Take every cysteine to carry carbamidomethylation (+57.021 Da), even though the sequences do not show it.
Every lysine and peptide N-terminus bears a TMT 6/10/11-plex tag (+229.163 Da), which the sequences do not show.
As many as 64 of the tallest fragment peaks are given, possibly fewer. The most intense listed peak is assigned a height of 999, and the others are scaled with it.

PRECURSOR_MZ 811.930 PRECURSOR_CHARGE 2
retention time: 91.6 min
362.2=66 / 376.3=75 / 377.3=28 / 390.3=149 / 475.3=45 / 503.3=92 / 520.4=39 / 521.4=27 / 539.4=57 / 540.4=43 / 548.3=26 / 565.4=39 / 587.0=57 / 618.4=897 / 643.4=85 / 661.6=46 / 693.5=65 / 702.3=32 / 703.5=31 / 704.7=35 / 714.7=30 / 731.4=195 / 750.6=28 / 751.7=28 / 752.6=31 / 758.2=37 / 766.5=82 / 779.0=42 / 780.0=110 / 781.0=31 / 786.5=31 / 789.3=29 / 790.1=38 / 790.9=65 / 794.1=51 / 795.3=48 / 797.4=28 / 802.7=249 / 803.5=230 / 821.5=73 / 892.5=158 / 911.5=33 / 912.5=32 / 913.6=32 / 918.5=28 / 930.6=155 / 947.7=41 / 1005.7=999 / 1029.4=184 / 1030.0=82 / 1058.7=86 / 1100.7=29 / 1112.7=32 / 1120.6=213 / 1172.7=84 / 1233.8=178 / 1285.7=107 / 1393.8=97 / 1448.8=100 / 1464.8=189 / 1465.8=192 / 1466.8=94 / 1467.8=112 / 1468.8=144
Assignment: CLDLAQQNLYR (weak); CLDIAQQNLYR (weak)
I/L variants: identical fragment masses.
Measured neutral mass: 1621.845 Da
Fragment matches (best match):
  1005.7 y8
  618.4 b3
  1120.6 y9
  731.4 b4
  1233.8 y10
  892.5 y7
  930.6 b6
  390.3 b1
  1285.7 b9
  1448.8 b10
  503.3 b2
  1058.7 b7
  1172.7 b8
  821.5 y6
  362.2 a1
  693.5 y5
  475.3 a2
  565.4 y4
  548.3 y4-NH3

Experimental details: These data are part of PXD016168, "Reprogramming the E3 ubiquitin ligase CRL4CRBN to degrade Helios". Source organism: Homo sapiens. The peptides result from digestion with trypsin. Spectra were acquired by CID fragmentation; the instrument was Orbitrap Fusion Lumos. Low-resolution MS/MS; allow 0.5 m/z on fragment masses.